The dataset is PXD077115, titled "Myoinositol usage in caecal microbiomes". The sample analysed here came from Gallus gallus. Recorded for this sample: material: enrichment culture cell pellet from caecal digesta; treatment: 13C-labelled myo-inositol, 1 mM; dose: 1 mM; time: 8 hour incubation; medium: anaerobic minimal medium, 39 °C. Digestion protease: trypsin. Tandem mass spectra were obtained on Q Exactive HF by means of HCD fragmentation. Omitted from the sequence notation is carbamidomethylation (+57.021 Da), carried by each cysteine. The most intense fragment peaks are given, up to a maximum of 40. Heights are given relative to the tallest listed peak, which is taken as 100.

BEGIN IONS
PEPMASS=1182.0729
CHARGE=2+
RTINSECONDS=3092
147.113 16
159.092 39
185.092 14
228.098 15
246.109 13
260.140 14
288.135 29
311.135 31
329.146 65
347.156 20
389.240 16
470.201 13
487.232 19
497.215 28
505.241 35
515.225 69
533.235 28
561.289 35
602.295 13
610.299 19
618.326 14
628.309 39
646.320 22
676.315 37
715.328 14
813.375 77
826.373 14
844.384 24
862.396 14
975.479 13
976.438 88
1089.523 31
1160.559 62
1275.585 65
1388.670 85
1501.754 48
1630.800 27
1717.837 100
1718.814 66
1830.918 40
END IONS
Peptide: SGTTWLSEILDAIYHDGDLEK
Certainty: confident, 99%
Molecular formula: C105H159N25O37
Precursor mass error: -0.7 ppm
Intensity explained: 84%
Backbone bonds with an ion: 16 of 20
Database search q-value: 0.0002
Source protein: Sulfotransferase (SULT1E1, F1NMA2)
Residues: 48-68
Protein's organism: Gallus gallus
Peak assignments: y1 147.113; y3 389.240; y5 561.289; y6 676.315; y7 813.375; y8 976.438; y9 1089.523; y10 1160.559; y11 1275.585; y12 1388.670; y13 1501.754; y14 1630.800; y15 1717.837; y16 1830.918; b3 246.109; b4 347.156; b5 533.235; b6 646.320; b8 862.396; b9 975.479; b3-H2O 228.098; b4-H2O 329.146; b5-H2O 515.225; b6-H2O 628.309; b8-H2O 844.384; a5 505.241; a6 618.326; int(TW-CO) 260.140; int(TW) 288.135; Imm-W 159.092